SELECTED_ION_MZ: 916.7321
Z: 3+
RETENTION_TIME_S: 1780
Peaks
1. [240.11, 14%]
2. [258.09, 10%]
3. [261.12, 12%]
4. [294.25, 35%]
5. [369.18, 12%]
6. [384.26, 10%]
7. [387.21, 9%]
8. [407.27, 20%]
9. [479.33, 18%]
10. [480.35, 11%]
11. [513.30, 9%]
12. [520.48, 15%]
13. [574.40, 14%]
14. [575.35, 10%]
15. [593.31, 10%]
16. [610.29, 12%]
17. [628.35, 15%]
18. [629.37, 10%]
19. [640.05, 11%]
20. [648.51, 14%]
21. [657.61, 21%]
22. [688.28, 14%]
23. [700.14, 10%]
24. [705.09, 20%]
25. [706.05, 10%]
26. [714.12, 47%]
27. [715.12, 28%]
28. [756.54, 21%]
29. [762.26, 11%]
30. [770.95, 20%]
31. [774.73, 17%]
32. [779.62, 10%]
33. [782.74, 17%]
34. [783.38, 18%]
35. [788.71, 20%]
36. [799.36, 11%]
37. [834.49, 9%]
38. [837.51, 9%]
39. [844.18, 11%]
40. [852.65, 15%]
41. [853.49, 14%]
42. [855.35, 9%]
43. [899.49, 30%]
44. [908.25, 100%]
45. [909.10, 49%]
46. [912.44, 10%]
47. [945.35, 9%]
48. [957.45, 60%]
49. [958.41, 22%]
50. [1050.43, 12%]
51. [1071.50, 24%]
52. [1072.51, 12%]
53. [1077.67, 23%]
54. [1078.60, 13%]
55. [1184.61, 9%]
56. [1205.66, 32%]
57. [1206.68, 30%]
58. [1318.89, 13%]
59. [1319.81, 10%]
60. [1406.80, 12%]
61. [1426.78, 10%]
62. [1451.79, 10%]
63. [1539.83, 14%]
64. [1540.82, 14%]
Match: HNNFSM(+15.99)STDTGENLLNPGDNPSENK (prob. 0.99)
Monoisotopic mass: 2747.1729 Da | Explained intensity: 25% | Backbone bonds with an ion: 12 of 24 | Residues whose order the peaks leave open: H1-F4, S5-S7, T8-D9, E12-L14, G18-D19, P21-E23, N24-K25
Fragment annotation:
mz,ion
261.12,y2
479.33,y9²⁺
513.30,b4
574.40,y5
688.28,y6
770.95,y14²⁺
782.74,b14²⁺
799.36,y15²⁺
834.49,b7
945.35,b17²⁺
957.45,y9
958.41,y9 M+1
1050.43,b9
1071.50,y10
1072.51,y10 M+1
1184.61,y11
1540.82,y14

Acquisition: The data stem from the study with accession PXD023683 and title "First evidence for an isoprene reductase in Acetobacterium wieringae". Sample conditions: organism: enrichment culture (Acetobacterium wieringae and Comamonas sp.); material: cells; medium: H2/bicarbonate minimal medium; treatment: isoprene; time: 10 days. Cleavage enzyme: trypsin. The peptide ions were fragmented by HCD; the mass spectrometer was Orbitrap Fusion Lumos. Low-resolution MS/MS; allow 0.5 m/z on fragment masses.